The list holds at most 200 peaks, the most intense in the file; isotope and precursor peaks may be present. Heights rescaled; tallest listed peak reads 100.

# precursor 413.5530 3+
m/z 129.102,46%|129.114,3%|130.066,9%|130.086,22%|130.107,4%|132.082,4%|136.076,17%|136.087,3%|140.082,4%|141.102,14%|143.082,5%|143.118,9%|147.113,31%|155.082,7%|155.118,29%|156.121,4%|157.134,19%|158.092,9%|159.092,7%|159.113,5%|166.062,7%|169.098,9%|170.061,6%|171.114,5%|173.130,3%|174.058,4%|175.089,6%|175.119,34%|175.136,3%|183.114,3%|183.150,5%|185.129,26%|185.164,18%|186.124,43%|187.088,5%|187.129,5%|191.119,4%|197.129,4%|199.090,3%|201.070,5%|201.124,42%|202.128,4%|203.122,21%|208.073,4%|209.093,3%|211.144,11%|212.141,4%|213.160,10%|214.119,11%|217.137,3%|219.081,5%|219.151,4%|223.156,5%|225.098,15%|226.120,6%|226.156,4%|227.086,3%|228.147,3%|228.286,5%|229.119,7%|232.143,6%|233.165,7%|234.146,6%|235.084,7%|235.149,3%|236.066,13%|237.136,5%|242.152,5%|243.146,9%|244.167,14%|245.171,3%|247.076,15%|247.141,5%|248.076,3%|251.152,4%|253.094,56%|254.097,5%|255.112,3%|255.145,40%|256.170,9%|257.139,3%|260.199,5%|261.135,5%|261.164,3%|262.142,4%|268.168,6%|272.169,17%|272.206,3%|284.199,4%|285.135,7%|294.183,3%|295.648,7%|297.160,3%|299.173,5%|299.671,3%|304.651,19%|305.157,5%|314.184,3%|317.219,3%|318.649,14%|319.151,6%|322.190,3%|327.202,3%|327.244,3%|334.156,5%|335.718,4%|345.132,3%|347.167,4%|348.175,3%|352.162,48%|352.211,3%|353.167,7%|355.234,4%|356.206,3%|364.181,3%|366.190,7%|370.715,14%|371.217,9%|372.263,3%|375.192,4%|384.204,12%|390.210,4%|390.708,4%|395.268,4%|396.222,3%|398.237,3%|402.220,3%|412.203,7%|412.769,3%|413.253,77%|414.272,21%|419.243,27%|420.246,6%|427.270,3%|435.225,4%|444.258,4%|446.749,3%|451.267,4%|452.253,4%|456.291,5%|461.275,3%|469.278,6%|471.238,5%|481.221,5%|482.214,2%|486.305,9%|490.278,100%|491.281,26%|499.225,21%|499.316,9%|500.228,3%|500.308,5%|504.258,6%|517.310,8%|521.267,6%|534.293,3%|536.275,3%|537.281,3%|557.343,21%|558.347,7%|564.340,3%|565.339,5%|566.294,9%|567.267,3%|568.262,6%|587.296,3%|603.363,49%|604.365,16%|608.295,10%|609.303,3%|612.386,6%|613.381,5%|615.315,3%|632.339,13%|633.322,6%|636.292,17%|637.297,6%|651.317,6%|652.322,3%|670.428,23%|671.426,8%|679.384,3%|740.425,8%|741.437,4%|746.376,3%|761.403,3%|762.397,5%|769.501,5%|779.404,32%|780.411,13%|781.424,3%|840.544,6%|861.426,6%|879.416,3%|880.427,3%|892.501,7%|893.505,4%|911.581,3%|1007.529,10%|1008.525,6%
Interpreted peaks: 129.114 is immonium R, 158.092 is y1-NH3, 175.119 is y1, 225.098 is a2, 235.084 is b2-H2O, 253.094 is b2, 254.097 is b2 M+1, 255.145 is y2-NH3, 272.169 is y2, 318.649 is b5++, 319.151 is b5++ M+1, 322.190 is int. HLA, 334.156 is b3-H2O, 352.162 is b3, 353.167 is b3 M+1, 366.190 is b6-H2O++, 370.715 is y6++, 371.217 is y6++ M+1, 375.192 is b6++, 384.204 is int. HVF, 419.243 is y3, 420.246 is y3 M+1, 481.221 is b4-H2O, 490.278 is y4, 491.281 is y4 M+1, 521.267 is int. HVFH, 603.363 is y5, 604.365 is y5 M+1, 608.295 is a5, 609.303 is a5 M+1, 636.292 is b5, 637.297 is b5 M+1, 740.425 is y6
Top hit: DHVFHLAFPR (very high)
Calculated monoisotopic mass: 1237.6356 Da; Precursor mass error: +1.2 ppm; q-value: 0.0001; From protein: Similar to poly(A)-specific ribonuclease, PARN (100301509, B9X256); Residues: 431-440; Observed mass: 1237.637 Da; Order not shown by the fragments: D1-H2

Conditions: The sample originates from Bombyx mori. Conditions of this sample: material: whole animal; time: egg, freshly laid (white); stage: egg. Digestion protease: trypsin. Spectra from Orbitrap Exploris 480, fragmentation method HCD.